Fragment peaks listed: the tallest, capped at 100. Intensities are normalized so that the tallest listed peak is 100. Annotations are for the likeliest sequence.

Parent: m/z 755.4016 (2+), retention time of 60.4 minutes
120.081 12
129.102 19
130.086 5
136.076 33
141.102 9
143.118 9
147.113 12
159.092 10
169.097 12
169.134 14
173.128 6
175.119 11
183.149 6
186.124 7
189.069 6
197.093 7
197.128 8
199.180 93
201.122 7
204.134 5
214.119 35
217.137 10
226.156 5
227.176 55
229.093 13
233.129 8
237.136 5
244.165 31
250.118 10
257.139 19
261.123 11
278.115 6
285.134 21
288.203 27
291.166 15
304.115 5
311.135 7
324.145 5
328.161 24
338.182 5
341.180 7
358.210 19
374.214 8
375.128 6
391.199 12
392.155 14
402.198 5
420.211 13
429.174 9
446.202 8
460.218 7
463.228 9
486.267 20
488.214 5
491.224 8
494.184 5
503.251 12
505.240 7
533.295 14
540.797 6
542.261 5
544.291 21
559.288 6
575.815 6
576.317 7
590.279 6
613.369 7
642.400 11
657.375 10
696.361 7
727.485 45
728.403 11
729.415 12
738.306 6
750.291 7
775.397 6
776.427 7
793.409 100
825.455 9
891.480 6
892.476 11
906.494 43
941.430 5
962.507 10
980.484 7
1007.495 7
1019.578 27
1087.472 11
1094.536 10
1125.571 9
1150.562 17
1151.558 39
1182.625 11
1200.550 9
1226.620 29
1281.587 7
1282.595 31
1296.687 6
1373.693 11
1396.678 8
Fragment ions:
mz,ion
129.102,y1-18
130.086,y1-17
136.076,immonium Y
147.113,y1
186.124,a2
197.093,b2-17
204.134,y2
214.119,b2
291.166,y3
311.135,b3-17
328.161,b3
391.199,int(NYL)
392.155,int(NNY)
402.198,y4-18
420.211,y4
463.228,a4
491.224,b4
503.251,int(PYLE)
505.240,int(NNYL)
533.295,y5
590.279,int(PYLES)
696.361,y6
775.397,y7-18
793.409,y7
906.494,y8
1019.578,y9
1296.687,y11
Match: VNNYLLPYLESGK, confident
Mods: none | Elemental formula: C70H108N16O21 | Theoretical neutral mass: 1508.7875 Da | Explained intensity: 33% | Bond coverage: 11 of 12 | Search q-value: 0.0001
Further peaks fit a co-eluting peptide: HFTYWYPLDLR (2+, m/z 755.88): y1 175.119, b2 285.134, y2 288.203, y5 613.369, y6 776.427, y7 962.507, y8 1125.571, y9 1226.620, y10 1373.693

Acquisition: Sample details: organism: Metallosphaera javensis; material: whole cells; treatment: none (host monoculture). Protease used: trypsin. Instrument: Orbitrap Exploris 480, HCD.